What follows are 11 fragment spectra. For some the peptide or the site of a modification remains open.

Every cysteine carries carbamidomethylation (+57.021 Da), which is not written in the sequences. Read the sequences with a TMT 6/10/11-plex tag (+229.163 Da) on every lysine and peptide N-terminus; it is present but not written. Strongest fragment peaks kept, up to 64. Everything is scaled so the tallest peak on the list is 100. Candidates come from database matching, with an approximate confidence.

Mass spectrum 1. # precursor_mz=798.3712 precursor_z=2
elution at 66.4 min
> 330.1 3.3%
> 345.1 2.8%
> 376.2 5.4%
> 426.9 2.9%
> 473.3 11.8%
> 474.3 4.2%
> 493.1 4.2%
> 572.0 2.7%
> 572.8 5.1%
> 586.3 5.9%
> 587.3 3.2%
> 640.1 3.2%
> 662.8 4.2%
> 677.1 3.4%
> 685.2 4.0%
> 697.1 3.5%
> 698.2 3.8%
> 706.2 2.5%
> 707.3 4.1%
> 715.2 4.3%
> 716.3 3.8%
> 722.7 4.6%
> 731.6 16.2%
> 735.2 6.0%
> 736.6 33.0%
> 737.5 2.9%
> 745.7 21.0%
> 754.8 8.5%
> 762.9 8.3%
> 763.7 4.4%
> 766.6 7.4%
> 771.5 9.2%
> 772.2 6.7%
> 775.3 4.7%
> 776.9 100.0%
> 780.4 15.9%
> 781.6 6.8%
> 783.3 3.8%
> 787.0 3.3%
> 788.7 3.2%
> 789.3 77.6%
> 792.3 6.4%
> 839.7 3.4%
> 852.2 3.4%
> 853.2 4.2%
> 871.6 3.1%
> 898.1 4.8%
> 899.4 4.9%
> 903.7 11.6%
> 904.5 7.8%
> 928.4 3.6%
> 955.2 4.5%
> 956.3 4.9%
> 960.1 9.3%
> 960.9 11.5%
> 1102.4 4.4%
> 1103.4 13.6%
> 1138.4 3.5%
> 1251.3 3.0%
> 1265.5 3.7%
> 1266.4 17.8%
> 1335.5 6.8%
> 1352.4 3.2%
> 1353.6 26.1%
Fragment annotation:
m/z 330.1: y_3
m/z 493.1: y_4
m/z 640.1: y_5
m/z 345.1: b_1
m/z 1102.4: b_8
m/z 1265.5: b_9
m/z 745.7: b_11++
m/z 736.6: b_11-H2O++
m/z 707.3: a_5
m/z 789.3: parent-H2O++
Call: DIGGYYGFYSHS picked at isotope +1, confident
Molecular formula: C72[13C]4H100N15[15N]O22 | Species: Mus musculus

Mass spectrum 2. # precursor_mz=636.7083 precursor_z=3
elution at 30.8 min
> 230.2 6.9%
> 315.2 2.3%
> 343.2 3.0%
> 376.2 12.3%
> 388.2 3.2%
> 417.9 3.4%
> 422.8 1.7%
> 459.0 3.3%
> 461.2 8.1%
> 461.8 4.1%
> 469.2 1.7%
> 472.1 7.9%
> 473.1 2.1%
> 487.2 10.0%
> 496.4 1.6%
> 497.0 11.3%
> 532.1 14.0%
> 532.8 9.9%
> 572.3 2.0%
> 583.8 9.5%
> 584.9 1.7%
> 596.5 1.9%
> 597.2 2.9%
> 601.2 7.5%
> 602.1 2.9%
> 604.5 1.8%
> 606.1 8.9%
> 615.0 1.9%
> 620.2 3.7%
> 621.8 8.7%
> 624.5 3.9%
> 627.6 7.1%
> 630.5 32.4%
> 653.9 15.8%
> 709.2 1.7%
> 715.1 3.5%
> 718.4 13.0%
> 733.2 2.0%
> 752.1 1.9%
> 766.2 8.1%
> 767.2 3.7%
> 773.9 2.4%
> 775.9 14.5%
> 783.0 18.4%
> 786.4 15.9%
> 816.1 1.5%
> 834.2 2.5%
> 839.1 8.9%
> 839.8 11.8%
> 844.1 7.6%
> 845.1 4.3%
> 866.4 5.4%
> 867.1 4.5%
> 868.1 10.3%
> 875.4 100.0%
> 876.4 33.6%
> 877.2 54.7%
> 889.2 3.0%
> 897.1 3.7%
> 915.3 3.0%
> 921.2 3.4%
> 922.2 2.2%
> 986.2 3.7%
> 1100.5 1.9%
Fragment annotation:
m/z 376.2: y_1
m/z 461.2: y_4++
m/z 497.0: y_5++
m/z 532.1: y_6++
m/z 653.9: y_8++
m/z 718.4: y_9++
m/z 783.0: y_10++
m/z 343.2: b_1
m/z 472.1: b_2
m/z 601.2: b_3
m/z 715.1: b_4
m/z 844.1: b_5
m/z 915.3: b_6
m/z 986.2: b_7
m/z 766.2: b_10++
m/z 315.2: a_1
m/z 630.5: parent-H2O+++
m/z 473.1: b_2 13C
m/z 602.1: b_3 13C
m/z 845.1: b_5 13C
Call: LEENEAASTKK picked at isotope +1, confident
Molecular formula: C74[13C]12H146N17[15N]3O27 | Species: Mus musculus

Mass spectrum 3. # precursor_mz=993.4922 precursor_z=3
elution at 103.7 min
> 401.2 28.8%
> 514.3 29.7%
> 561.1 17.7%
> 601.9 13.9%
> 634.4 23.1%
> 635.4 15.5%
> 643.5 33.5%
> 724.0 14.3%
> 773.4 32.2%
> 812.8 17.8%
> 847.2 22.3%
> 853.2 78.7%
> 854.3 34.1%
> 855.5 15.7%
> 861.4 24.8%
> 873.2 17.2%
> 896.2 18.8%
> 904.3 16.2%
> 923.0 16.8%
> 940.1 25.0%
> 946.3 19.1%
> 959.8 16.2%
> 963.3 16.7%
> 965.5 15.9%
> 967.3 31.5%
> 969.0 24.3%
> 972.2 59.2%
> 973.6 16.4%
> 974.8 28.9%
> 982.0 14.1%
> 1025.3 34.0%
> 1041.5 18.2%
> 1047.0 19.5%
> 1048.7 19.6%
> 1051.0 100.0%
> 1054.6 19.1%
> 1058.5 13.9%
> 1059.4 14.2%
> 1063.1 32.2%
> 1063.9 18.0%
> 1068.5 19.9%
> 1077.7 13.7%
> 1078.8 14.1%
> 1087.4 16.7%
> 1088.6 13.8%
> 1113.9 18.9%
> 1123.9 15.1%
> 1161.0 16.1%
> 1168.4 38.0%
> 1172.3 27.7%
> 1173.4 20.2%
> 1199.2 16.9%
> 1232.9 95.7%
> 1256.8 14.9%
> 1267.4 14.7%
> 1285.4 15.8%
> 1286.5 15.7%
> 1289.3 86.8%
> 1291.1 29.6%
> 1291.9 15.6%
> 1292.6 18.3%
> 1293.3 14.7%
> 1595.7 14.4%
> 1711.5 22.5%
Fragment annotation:
m/z 401.2: y_3
m/z 514.3: y_4
m/z 853.2: y_7
m/z 1267.4: y_10
m/z 773.4: y_12++
m/z 1041.5: y_16++
m/z 561.1: b_3
m/z 896.2: b_6
m/z 1025.3: b_7
m/z 1172.3: b_8
m/z 1285.4: b_9
m/z 1595.7: b_11
m/z 1063.1: b_15++
m/z 1168.4: b_17++
m/z 1232.9: b_18++
m/z 1289.3: b_19++
m/z 1087.4: y_9-NH3
m/z 643.5: y_5 or b_9++
m/z 854.3: y_7 13C
m/z 1088.6: y_9-NH3 13C
m/z 1173.4: b_8 13C
m/z 1286.5: b_9 13C
Call: FAIYGDEFIFYDYNHPLELPER picked at isotope +1, confident
Molecular formula: C140[13C]4H198N29[15N]O39 | Species: Mus musculus

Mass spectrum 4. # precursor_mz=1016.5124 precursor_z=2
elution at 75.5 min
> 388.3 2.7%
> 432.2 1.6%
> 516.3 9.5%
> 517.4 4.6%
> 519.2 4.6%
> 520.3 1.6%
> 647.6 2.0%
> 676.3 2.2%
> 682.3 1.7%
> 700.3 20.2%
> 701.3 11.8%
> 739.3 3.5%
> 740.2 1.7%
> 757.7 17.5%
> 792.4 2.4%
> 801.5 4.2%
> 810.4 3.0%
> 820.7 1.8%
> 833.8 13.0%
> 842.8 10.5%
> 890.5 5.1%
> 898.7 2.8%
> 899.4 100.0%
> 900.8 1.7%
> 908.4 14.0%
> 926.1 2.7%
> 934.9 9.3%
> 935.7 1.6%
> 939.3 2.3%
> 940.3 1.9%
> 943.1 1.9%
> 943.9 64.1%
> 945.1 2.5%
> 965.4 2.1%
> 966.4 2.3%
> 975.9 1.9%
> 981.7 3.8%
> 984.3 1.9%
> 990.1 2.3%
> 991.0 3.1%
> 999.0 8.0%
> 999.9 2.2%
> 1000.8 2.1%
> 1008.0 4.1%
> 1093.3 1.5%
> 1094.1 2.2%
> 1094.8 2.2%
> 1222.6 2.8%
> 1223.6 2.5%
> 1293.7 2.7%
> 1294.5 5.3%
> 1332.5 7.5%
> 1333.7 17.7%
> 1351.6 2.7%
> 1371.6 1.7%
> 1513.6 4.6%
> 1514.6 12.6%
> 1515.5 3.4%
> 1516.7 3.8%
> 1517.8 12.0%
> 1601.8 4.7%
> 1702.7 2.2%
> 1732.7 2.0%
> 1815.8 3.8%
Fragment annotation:
m/z 432.2: y_4
m/z 519.2: y_5
m/z 739.3: y_7
m/z 810.4: y_8
m/z 939.3: y_9
m/z 1516.7: y_15
m/z 388.3: b_2
m/z 516.3: b_3
m/z 700.3: b_5
m/z 965.4: b_8
m/z 1222.6: b_10
m/z 1293.7: b_11
m/z 1513.6: b_13
m/z 792.4: y_8-H2O
m/z 1333.7: b_12-NH3
m/z 520.3: y_5 13C
m/z 701.3: b_5 13C
m/z 740.2: y_7 13C
m/z 1223.6: b_10 13C
Call: ASQPSPPAQEAGYSTLAQ, confident
Molecular formula: C85[13C]4H139N22[15N]O31 | Species: Mus musculus | Peptide ends: one end was not made by the enzyme

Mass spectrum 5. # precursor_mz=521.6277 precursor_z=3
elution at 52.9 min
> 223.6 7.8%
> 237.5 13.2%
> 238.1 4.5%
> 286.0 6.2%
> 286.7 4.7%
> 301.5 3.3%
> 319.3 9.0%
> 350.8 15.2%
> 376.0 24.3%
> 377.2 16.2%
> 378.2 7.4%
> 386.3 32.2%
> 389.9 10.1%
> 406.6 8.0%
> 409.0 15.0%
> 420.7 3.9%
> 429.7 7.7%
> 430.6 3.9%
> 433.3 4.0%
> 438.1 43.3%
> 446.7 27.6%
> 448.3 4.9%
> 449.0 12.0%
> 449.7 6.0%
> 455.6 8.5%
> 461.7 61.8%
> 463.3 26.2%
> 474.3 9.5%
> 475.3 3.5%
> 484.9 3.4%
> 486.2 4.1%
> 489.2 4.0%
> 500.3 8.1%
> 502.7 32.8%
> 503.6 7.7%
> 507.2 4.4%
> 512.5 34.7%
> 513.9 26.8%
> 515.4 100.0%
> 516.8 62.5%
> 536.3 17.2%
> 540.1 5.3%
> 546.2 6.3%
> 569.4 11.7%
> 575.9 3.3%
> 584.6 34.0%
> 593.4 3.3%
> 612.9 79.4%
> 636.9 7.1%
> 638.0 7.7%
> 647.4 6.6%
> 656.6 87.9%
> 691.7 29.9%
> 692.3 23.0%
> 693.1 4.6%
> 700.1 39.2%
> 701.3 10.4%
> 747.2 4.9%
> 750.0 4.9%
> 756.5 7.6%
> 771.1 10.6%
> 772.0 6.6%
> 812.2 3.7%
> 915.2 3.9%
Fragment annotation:
m/z 536.3: y_2
m/z 319.3: y_3++
m/z 376.0: y_4++
m/z 463.3: b_7++
m/z 513.9: b_8++
m/z 515.4: parent-H2O+++
Call: GPDEALLTCK picked at isotope +1, unlikely

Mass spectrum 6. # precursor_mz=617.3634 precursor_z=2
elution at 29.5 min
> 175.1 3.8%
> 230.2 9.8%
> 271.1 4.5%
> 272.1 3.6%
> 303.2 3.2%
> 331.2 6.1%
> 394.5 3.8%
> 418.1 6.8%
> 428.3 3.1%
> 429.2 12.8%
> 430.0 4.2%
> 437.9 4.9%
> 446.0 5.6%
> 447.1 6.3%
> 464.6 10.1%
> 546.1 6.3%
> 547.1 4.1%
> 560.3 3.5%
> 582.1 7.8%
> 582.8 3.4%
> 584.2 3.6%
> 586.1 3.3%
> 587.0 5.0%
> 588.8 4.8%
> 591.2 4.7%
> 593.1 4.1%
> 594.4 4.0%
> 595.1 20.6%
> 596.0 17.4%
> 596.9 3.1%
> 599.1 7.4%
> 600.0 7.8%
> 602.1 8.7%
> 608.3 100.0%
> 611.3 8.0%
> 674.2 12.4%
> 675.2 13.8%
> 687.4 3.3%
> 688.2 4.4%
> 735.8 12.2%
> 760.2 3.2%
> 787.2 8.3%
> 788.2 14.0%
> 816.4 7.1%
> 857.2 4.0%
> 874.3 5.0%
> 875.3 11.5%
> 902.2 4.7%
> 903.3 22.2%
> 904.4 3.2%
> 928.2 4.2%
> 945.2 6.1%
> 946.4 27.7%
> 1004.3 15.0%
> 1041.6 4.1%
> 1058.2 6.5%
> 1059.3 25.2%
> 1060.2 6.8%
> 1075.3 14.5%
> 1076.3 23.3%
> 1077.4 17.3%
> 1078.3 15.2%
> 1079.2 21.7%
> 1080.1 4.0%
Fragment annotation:
m/z 175.1: y_1
m/z 687.4: y_6
m/z 331.2: b_1
m/z 418.1: b_2
m/z 674.2: b_4
m/z 428.3: y_4-H2O
m/z 429.2: y_4-NH3
m/z 1041.6: b_8-NH3
m/z 303.2: a_1
m/z 608.3: parent-H2O++
Call: TSQQISALR picked at isotope +1, confident
Molecular formula: C49[13C]4H94N15[15N]O17 | Species: Mus musculus

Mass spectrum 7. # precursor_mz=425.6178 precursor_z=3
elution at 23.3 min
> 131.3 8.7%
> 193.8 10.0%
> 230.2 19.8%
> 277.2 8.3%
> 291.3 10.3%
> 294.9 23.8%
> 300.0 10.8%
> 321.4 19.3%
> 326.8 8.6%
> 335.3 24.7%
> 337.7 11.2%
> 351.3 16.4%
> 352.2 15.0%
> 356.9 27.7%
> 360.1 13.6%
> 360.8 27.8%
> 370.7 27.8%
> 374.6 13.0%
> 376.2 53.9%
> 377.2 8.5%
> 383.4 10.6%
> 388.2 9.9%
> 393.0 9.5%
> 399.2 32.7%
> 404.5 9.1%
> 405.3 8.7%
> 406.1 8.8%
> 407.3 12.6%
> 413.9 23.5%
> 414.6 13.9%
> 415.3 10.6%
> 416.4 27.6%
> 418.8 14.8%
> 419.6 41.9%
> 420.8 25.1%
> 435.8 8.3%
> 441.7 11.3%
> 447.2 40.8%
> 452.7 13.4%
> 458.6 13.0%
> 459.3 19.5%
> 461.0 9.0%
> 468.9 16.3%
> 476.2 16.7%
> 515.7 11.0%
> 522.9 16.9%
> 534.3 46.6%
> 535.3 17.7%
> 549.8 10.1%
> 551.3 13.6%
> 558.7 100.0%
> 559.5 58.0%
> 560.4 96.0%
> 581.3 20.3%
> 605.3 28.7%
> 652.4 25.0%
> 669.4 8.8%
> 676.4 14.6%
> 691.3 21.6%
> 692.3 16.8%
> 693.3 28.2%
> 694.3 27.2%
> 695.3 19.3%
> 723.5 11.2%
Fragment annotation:
m/z 376.2: y_1
m/z 447.2: y_2
m/z 534.3: y_3
m/z 605.3: y_4
m/z 676.4: y_5
m/z 388.2: y_6++
m/z 193.8: b_1++
m/z 669.4: b_4
m/z 335.3: b_4++
m/z 370.7: b_5++
m/z 419.6: parent-H2O+++
m/z 377.2: y_1 13C
m/z 535.3: y_3 13C
Call: RLVAASAK picked at isotope +1, confident
Molecular formula: C51[13C]8H106N14[15N]2O14 | Species: Mus musculus

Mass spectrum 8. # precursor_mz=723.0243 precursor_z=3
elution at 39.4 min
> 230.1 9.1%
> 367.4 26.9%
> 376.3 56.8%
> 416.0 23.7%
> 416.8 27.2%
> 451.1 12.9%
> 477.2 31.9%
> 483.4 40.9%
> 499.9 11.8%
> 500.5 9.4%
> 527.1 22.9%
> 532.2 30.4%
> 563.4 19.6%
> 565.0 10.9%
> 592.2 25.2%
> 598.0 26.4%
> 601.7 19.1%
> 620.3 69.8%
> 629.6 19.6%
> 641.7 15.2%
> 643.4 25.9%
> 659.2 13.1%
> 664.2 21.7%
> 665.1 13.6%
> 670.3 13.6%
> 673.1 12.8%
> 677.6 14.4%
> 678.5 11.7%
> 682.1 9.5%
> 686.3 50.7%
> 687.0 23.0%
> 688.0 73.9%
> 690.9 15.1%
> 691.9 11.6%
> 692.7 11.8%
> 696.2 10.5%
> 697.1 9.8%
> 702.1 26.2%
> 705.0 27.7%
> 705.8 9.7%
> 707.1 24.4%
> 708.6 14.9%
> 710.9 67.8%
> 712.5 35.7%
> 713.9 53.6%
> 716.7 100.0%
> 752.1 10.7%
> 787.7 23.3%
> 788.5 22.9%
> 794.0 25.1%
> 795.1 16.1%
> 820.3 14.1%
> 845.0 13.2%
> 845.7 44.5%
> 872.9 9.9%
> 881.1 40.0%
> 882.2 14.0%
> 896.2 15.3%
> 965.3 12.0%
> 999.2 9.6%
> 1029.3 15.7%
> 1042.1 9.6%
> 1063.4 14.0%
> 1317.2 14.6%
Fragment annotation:
m/z 477.2: y_2
m/z 592.2: y_3
m/z 707.1: y_4
m/z 881.1: y_6
m/z 708.6: y_10++
m/z 752.1: y_11++
m/z 820.3: y_12++
m/z 527.1: b_3
m/z 664.2: b_4
m/z 965.3: b_7
m/z 483.4: b_7++
m/z 563.4: b_8++
m/z 643.4: b_9++
m/z 687.0: b_10++
m/z 787.7: b_12++
m/z 845.7: b_13++
m/z 896.2: b_14++
m/z 677.6: b_10-H2O++
m/z 376.3: b_5++ or y_1
m/z 716.7: parent-H2O+++
m/z 882.2: y_6 13C
Call: AILHSVDCCSSDDTK picked at isotope +1, confident
Molecular formula: C83[13C]8H150N22[15N]2O32S2 | Species: Mus musculus

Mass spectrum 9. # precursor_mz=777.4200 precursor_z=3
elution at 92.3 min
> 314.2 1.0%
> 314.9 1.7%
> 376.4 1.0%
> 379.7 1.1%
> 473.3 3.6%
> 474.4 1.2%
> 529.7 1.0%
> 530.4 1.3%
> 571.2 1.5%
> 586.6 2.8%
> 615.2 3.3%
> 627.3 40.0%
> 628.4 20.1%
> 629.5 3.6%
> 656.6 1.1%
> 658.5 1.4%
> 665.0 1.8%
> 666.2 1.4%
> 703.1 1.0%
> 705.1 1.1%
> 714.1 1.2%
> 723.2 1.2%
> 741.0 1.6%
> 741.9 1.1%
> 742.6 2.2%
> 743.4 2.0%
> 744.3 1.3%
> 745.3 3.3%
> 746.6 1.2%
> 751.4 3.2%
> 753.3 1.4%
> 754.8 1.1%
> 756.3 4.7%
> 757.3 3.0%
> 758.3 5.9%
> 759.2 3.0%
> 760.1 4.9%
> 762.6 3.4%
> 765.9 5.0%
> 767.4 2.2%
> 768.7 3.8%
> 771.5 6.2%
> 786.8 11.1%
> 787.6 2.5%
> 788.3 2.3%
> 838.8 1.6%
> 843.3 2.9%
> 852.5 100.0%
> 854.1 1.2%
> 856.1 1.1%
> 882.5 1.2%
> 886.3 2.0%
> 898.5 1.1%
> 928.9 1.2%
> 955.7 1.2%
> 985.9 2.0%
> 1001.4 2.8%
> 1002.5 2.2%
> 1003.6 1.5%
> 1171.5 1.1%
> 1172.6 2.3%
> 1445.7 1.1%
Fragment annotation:
m/z 473.3: y_2
m/z 627.3: y_4
m/z 758.3: y_5
m/z 1001.4: b_8
m/z 586.6: b_10++
m/z 786.8: b_14++
m/z 756.3: b_5-H2O
m/z 474.4: y_2 13C
m/z 628.4: y_4 13C
m/z 757.3: b_5-H2O 13C
m/z 759.2: y_5 13C
m/z 1002.5: b_8 13C
Call: ALEACGAVGLGSQQMPGPK picked at isotope +1, confident
Molecular formula: C94[13C]8H171N25[15N]2O30S2 | Species: Mus musculus

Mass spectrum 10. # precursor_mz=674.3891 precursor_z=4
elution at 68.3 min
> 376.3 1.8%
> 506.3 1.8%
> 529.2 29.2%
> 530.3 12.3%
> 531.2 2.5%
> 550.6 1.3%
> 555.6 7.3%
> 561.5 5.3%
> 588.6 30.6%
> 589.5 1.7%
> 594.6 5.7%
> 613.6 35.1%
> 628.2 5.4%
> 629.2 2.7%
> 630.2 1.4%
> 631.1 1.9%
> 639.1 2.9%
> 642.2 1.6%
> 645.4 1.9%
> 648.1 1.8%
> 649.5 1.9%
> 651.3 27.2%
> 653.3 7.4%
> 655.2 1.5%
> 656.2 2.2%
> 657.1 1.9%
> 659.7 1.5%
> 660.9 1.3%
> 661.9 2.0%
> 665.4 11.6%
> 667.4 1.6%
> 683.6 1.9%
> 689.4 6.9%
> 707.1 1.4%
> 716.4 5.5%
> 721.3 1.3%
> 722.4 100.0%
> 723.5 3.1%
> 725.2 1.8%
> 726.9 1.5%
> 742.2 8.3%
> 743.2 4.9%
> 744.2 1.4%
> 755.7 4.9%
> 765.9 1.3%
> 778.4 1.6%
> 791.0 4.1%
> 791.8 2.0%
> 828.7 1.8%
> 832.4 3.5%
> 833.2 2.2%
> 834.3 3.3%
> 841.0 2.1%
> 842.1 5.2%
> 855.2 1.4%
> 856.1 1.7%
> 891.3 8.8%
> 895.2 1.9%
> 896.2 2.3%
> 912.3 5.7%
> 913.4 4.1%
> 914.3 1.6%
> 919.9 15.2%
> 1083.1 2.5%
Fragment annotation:
m/z 529.2: y_5
m/z 742.2: y_7
m/z 912.3: y_9
m/z 896.2: y_18++
m/z 791.0: b_14++
m/z 891.3: b_16++
m/z 919.9: b_17++
m/z 530.3: y_5 13C
m/z 743.2: y_7 13C
m/z 913.4: y_9 13C
Call: ESLSGQAAARPLVATVGLNVPASVR picked at isotope +2, probable
Molecular formula: C114[13C]4H203N34[15N]O36 | Species: Mus musculus

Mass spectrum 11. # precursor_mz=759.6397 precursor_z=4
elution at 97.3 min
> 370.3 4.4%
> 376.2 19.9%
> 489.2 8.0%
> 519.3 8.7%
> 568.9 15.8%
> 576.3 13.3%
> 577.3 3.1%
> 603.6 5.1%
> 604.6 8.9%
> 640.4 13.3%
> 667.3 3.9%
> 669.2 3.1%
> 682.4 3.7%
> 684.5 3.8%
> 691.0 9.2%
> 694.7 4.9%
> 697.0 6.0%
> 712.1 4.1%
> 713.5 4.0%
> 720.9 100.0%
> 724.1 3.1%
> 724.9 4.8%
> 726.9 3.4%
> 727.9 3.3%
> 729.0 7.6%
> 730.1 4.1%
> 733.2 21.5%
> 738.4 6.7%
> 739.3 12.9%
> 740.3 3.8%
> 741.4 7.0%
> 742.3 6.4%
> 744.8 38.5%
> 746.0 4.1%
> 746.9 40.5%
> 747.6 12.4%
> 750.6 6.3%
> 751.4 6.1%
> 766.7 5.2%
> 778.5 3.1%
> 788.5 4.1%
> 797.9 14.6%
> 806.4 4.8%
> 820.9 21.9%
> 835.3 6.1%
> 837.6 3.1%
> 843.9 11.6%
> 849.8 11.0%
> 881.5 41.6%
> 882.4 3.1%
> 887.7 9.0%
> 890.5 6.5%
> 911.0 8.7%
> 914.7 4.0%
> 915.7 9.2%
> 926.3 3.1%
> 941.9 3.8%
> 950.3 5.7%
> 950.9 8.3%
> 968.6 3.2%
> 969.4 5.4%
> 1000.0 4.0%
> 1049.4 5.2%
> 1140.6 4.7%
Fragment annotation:
m/z 376.2: y_1
m/z 489.2: y_2
m/z 576.3: y_3
m/z 739.3: y_4
m/z 806.4: y_12++
m/z 950.9: y_15++
m/z 1000.0: y_16++
m/z 890.5: b_7
m/z 519.3: b_8++
m/z 568.9: b_9++
m/z 741.4: b_13++
m/z 577.3: y_3 13C
m/z 740.3: y_4 13C
Call: AYAPSGNFVACGGLDNICSIYSLK, probable
Molecular formula: C129[13C]8H213N31[15N]2O40S2 | Species: Mus musculus | Peptide ends: one end was not made by the enzyme

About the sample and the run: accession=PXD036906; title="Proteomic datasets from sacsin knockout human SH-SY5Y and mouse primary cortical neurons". The sample is from Mus musculus. Peptides were produced with trypsin as the protease. Fragmentation method: CID. Fragment m/z values are accurate only to about 0.5.